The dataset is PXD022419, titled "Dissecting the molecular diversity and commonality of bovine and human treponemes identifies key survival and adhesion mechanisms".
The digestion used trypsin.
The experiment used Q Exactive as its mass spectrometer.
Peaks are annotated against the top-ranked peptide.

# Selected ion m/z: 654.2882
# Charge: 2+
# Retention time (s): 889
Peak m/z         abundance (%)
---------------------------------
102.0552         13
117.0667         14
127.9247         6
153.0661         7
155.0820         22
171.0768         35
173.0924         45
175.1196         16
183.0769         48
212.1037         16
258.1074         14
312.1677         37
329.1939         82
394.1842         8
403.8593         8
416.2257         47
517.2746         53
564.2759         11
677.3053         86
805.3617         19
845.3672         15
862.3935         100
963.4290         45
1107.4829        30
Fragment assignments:
* 175.12 = y_1
* 329.19 = y_3
* 416.23 = y_4
* 517.27 = y_5
* 677.31 = y_6
* 805.36 = y_7
* 862.39 = y_8
* 963.43 = y_9
* 1107.48 = y_11
* 258.11 = b_3
* 312.17 = y_3-17
* 394.18 = y_7-18^2
* 845.37 = y_8-17
* 183.08 = b_2-18
* 102.06 = a_1
* 173.09 = a_2
* 155.08 = int PG
Proposed sequence: EAGSTGQC[Carbamidomethyl]TSPGR
Confidence: very high, 99%
PTMs: carbamidomethylation on C8
Precursor mass error: +3.6 ppm
Matched intensity: 88%
Backbone bonds with an ion: 10 of 12
From protein: Large ribosomal subunit protein uL3 (rplC, A0A0B7H2S9)
Location: 138-150
Observed mass: 1306.562 Da
Stretches of unproven order: E1-A2, P11-G12